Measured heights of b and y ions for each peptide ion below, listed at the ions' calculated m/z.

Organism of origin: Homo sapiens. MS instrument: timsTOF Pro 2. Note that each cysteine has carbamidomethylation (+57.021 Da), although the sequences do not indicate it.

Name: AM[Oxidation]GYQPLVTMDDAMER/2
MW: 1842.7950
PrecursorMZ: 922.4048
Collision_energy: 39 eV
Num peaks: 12
219.080 18 b2
439.165 38 b4
506.239 36 y4
567.223 100 b5
736.293 20 y6
867.333 37 y7
876.428 47 b8
968.381 80 y8
977.476 37 b9
1067.450 33 y9
1277.586 9 y11
1405.645 36 y12

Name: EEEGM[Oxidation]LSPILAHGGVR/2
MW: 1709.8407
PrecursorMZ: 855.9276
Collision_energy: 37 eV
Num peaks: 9
388.230 90 y4
525.289 90 y5
596.326 100 y6
705.276 77 b6
709.410 77 y7
792.308 94 b7
919.547 92 y9
1119.663 84 y11
1536.736 40 b15

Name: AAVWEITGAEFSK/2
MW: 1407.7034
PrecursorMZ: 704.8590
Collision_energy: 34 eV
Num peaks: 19
234.145 16 y2
242.150 19 b3
381.213 24 y3
428.229 25 b4
510.256 10 y4
557.272 14 b5
581.293 7 y5
638.314 37 y6
670.356 24 b6
739.362 100 y7
771.404 8 b7
828.425 10 b8
852.446 50 y8
899.462 10 b9
981.489 20 y9
1028.505 14 b10
1167.568 12 y10
1266.636 2 y11
1337.674 4 y12

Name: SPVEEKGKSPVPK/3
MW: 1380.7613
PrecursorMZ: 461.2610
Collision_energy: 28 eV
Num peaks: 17
244.166 72 y2
284.160 25 b3
440.287 55 y4
485.290 59 y9²⁺
520.275 12 b10²⁺
527.319 27 y5
542.246 23 b5
549.811 44 y10²⁺
569.809 33 b11²⁺
599.346 100 y11²⁺
647.872 51 y12²⁺
655.414 6 y6
670.341 12 b6
712.435 56 y7
855.457 28 b8
969.573 7 y9
1098.615 46 y10

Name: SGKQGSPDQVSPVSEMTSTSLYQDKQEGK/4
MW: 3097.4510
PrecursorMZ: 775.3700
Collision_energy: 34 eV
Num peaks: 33
379.177 35 b8²⁺
443.207 47 b9²⁺
458.236 16 b5
461.235 23 y4
492.741 30 b10²⁺
536.257 60 b11²⁺
545.268 20 b6
584.783 31 b12²⁺
589.330 17 y5
598.301 35 y10²⁺
634.318 40 b13²⁺
677.833 18 b14²⁺
692.341 23 y12²⁺
704.357 19 y6
742.355 17 b15²⁺
742.865 13 y13²⁺
757.348 17 b8
808.385 34 y14²⁺
832.416 18 y7
858.399 15 b17²⁺
872.907 10 y15²⁺
885.406 27 b9
916.423 44 y16²⁺
965.957 18 y17²⁺
984.474 21 b10
995.479 18 y8
1014.483 100 y18²⁺
1057.999 32 y19²⁺
1071.506 23 b11
1107.533 31 y20²⁺
1108.563 30 y9
1195.595 22 y10
1383.648 22 b26²⁺

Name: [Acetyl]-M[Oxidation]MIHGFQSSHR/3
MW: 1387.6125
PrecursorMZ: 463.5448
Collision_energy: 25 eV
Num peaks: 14
381.188 92 y6²⁺
399.210 59 y3
434.178 44 b3
478.228 89 y8²⁺
486.242 48 y4
534.770 100 y9²⁺
539.228 26 b9²⁺
600.291 79 y10²⁺
614.300 61 y5
761.369 8 y6
775.327 27 b6
818.390 80 y7
903.385 31 b7
955.449 50 y8

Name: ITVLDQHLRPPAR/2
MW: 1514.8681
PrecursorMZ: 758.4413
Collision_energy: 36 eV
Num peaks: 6
440.262 76 y4
807.436 13 b7
920.520 27 b8
1076.621 35 b9
1202.675 58 y10
1341.764 100 b12

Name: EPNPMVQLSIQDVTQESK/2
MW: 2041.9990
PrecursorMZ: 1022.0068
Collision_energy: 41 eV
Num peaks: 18
341.146 67 b3
363.187 39 y3
491.246 25 y4
569.239 81 b5
592.294 94 y5
668.307 100 b6
691.362 53 y6
796.366 30 b7
806.389 71 y7
909.450 92 b8
934.448 66 y8
1047.532 13 y9
1109.566 59 b10
1134.564 34 y10
1237.625 13 b11
1247.648 66 y11
1352.651 52 b12
1375.706 30 y12

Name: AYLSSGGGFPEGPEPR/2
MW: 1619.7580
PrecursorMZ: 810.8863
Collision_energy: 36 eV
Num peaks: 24
235.108 20 b2
272.172 11 y2
348.192 23 b3
401.214 5 y3
435.224 31 b4
498.267 21 y4
522.256 13 b5
555.289 35 y5
579.277 14 b6
636.299 10 b7
684.331 9 y6
693.320 10 b8
781.384 100 y7
840.389 17 b9
928.452 14 y8
985.474 23 y9
1042.495 20 y10
1066.484 11 b11
1099.517 18 y11
1123.505 24 b12
1186.549 4 y12
1273.581 22 y13
1349.601 9 b14
1386.665 15 y14

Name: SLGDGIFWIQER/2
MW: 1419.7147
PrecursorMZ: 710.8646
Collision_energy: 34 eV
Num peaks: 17
258.145 24 b3
304.162 21 y2
373.172 47 b4
430.193 45 b5
432.220 50 y3
543.277 10 b6
545.304 63 y4
690.346 15 b7
731.383 100 y5
876.425 8 b8
878.452 71 y6
989.509 17 b9
991.536 17 y7
1048.557 30 y8
1117.568 13 b10
1163.584 7 y9
1220.606 24 y10

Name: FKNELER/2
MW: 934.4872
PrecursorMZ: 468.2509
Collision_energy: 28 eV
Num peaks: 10
276.171 4 b2
304.162 5 y2
390.214 4 b3
417.246 10 y3
519.256 2 b4
546.288 12 y4
632.340 1 b5
660.331 100 y5
761.383 1 b6
788.426 14 y6